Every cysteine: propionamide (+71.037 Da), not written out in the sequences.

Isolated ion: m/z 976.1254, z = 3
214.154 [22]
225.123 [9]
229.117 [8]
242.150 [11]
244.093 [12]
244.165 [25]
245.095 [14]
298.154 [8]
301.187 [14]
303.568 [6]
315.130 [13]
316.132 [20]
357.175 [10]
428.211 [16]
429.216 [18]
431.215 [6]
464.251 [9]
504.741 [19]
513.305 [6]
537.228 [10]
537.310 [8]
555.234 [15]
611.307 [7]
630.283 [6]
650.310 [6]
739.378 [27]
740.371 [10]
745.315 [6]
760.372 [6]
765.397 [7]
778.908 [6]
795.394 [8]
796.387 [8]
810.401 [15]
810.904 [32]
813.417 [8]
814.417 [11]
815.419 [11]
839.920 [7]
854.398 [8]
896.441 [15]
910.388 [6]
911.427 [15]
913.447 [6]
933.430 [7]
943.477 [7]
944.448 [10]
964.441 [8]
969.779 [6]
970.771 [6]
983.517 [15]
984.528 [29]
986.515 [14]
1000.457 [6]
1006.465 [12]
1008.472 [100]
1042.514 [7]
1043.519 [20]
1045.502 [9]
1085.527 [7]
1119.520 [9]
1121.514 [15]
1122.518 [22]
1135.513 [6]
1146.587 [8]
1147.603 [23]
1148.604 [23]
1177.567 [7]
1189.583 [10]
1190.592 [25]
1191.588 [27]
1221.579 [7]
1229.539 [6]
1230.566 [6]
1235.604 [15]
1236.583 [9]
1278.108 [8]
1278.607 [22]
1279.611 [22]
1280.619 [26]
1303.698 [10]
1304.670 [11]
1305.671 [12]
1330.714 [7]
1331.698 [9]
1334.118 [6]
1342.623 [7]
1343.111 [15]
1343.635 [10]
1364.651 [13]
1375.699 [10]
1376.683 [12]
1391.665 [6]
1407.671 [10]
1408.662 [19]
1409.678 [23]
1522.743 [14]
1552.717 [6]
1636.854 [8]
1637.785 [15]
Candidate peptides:
#1 QLENSLNDFGEKWELNPGDGAFYGPK isolated at M+1, 50%
#2 QLENSLN(deam)DFGEKWELNPGDGAFYGPK, 30%
Fragment ions under the best match: [(214.15, "a2+"), (225.12, "b2-NH3+"), (242.15, "b2+"), (244.09, "int(DGA)"), (244.17, "y2+"), (301.19, "y3+"), (357.18, "int(LEN)"), (429.22, "int(WEL)"), (464.25, "y4+"), (504.74, "y10++"), (555.23, "b5-NH3+"), (611.31, "y5+"), (739.38, "y7+"), (839.92, "y15++"), (854.40, "y8+"), (911.43, "y9+"), (969.78, "parent-H2O+++"), (1006.47, "y18++"), (1008.47, "y10+"), (1122.52, "y11+"), (1177.57, "y21++"), (1229.54, "b11-H2O+"), (1235.60, "y12+"), (1278.11, "y23++"), (1278.61, "y23++ 13C"), (1334.12, "y24-NH3++"), (1342.62, "y24++"), (1364.65, "y13+")]

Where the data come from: The sample was prepared from Bos taurus. Sample details: strain: German Holstein; material: kidney cortex and medulla; medium: total mixed ration, 15% crude protein. enzyme=trypsin. Note that the instrument was Q Exactive HF.